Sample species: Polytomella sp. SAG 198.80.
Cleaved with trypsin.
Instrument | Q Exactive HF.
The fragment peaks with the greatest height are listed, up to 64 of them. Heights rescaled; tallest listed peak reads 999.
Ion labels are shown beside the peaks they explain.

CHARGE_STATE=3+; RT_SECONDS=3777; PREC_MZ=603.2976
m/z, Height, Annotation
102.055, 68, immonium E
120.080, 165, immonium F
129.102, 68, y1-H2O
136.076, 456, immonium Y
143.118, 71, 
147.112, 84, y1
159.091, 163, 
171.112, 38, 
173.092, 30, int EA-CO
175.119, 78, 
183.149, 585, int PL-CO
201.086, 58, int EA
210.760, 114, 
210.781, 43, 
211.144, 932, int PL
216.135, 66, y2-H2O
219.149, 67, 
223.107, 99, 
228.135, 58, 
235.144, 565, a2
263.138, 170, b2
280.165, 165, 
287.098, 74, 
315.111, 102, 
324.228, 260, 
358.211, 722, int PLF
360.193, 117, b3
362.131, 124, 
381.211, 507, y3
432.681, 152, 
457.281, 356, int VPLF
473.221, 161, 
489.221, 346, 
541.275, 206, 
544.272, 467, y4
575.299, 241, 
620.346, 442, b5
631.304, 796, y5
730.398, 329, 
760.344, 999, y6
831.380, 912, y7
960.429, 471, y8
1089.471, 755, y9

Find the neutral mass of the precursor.
With 1.00728 as the proton mass, (m/z − 1.00728) × 3 = 1806.871 Da.

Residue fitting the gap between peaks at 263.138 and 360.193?
The interval measures 97.055 and matches proline (P), residue mass 97.053.

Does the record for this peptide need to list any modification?
Nope.

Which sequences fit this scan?
YVPLFVEEAESYFSK
Conf.: high

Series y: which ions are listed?
y1, y3, y4, y5, y6, y7, y8 and y9.

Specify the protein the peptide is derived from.
Sterol 14-demethylase (PPAR00522_LOCUS5680, A0A7S0UU60, Polytomella parva), residues 146 to 160.